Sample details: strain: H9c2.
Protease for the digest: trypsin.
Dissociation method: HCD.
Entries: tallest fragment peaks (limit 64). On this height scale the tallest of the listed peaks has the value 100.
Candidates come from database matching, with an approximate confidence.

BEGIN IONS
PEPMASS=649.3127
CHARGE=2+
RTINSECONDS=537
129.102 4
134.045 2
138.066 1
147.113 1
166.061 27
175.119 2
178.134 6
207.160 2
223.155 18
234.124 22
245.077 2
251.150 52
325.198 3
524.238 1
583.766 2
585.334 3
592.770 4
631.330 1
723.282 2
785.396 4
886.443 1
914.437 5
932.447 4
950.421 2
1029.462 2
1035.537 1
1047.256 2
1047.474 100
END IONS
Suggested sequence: LHPARPYAEED
Confidence: 0.99
Alternatives: n/a
Matched intensity: 69%
Observed mass: 1296.611 Da
Residues the ladder does not order: A4-R5, P6-E9
Peak identities: 1047.474 -> y9; 251.150 -> b2; 223.155 -> a2; 592.770 -> y10^2+; 325.198 -> int PAR; 1029.462 -> y9-18; 245.077 -> y2-18; 583.766 -> y10-18^2+; 950.421 -> y8; 723.282 -> y6; 134.045 -> y1; 1035.537 -> b9; 524.238 -> y9^2+